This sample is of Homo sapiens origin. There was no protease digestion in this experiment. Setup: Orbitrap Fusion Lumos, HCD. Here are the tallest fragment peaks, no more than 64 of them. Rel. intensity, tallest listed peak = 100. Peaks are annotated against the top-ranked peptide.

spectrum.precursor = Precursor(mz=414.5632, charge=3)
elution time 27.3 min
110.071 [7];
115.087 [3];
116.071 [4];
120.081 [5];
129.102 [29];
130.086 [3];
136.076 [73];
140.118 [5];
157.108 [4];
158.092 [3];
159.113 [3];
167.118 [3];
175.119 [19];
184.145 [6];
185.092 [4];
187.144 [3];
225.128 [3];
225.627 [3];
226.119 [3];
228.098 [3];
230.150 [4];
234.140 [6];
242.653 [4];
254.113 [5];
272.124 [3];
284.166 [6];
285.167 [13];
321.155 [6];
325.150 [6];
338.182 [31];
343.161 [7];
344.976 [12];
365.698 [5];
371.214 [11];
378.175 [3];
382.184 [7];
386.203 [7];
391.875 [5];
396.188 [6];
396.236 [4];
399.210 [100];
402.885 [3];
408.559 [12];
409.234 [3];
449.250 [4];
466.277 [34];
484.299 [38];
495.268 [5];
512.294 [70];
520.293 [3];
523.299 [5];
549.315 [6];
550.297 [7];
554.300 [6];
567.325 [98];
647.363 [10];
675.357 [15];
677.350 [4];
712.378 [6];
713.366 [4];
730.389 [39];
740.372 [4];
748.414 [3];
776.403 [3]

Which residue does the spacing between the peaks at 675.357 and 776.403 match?
The step is 101.046; threonine (T) has residue mass 101.048 and matches it.

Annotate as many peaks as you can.
y1 +R = 175.119 | y2 +Y = 338.182 | y3 +K = 466.277 | y4 +T = 567.325 | y4++ = 284.166 | y5 +Y = 730.389 | y5++ = 365.698 | b2 +RQ = 285.167 | b3 +N = 399.210 | b4 +L = 512.294 | b5 +Y = 675.357 | b6 +T = 776.403 | y1-H2O = 157.108 | y1-NH3 = 158.092 | y2-NH3 = 321.155 | y3-NH3 = 449.250 | y3-NH3++ = 225.128 | y4-H2O = 549.315 | y4-NH3 = 550.297 | y5-H2O = 712.378 | y5-NH3 = 713.366 | b3-NH3 = 382.184 | b4-NH3 = 495.268 | a3 = 371.214 | a4 = 484.299 | a5 = 647.363 | a6 = 748.414 | precursor-H2O+++ = 408.559 | int TK = 230.150 | imm. Y = 136.076

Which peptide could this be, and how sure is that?
RQNLYTKYR (high, 99%)

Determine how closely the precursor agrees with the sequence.
The mass error is +0.1 ppm, as the calculated m/z is 414.5632.

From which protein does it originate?
E3 ubiquitin-protein ligase TRIM34 (TRIM34, Q9BYJ4), residues 384 to 392.